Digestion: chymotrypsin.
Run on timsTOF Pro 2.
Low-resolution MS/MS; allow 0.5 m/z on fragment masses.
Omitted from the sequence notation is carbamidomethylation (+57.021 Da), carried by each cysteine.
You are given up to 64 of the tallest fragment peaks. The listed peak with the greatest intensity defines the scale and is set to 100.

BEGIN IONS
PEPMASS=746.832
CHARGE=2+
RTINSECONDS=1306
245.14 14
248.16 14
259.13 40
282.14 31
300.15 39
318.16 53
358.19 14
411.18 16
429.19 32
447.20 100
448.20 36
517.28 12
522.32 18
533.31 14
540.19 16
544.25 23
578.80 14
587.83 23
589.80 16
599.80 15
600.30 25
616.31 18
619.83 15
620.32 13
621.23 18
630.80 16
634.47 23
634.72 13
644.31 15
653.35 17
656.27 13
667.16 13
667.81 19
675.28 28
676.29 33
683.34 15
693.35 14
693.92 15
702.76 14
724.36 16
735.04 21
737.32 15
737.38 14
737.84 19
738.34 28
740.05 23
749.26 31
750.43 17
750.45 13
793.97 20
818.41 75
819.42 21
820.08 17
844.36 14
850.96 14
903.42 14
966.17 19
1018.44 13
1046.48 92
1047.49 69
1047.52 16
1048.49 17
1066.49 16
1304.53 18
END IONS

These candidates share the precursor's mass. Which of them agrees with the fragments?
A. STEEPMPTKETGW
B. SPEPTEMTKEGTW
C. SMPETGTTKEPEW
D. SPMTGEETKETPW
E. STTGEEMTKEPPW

The answer is A.

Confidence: 99%
Matched peaks: 300.15 is b3-H2O+ | 318.16 is b3+ | 429.19 is b4-H2O+ | 447.20 is b4+ | 448.20 is b4+ 13C | 544.25 is b5+ | 620.32 is y5+ | 675.28 is b6+ | 737.84 is p-H2O++ | 818.41 is y7+ | 819.42 is y7+ 13C | 1046.48 is y9+ | 1047.49 is y9+ 13C | 1304.53 is y11+